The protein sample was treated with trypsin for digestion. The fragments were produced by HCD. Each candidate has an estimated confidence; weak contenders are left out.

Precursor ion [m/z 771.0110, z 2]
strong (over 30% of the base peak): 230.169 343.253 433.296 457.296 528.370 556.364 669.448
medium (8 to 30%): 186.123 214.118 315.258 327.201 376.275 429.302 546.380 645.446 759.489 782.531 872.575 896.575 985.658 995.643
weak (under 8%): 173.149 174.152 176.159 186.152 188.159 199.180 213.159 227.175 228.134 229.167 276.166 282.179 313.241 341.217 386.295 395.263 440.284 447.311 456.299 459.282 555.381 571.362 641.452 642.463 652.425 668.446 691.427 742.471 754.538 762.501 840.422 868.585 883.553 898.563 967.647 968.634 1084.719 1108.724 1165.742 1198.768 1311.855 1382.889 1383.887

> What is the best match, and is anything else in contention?
[TMT6plex]-LNVLINVLGK[TMT6plex]
Posterior probability: 90%

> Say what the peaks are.
- 376.275: y1
- 433.296: y2
- 546.380: y3
- 645.446: y4
- 759.489: y5
- 872.575: y6
- 985.658: y7
- 1084.719: y8
- 1198.768: y9
- 343.253: b1
- 457.296: b2
- 556.364: b3
- 669.448: b4
- 782.531: b5
- 896.575: b6
- 995.643: b7
- 1108.724: b8
- 1165.742: b9
- 968.634: y7-NH3
- 652.425: b4-NH3
- 315.258: a1
- 429.302: a2
- 528.370: a3
- 641.452: a4
- 754.538: a5
- 868.585: a6
- 967.647: a7
- 762.501: parent-NH3²⁺
- 186.123: NV-CO internal
- 199.180: LI-CO internal
- 213.159: VL internal
- 214.118: NV internal
- 227.175: LI internal
- 228.134: IN internal
- 327.201: NVL internal
- 341.217: LIN internal
- 440.284: NVLI internal
- 230.169: whole tag

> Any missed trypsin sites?
Zero missed sites.

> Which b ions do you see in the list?
b1, b2, b3, b4, b5, b6, b7, b8 and b9.

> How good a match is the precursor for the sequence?
The error is -2.8 ppm relative to the theoretical m/z of 771.0132.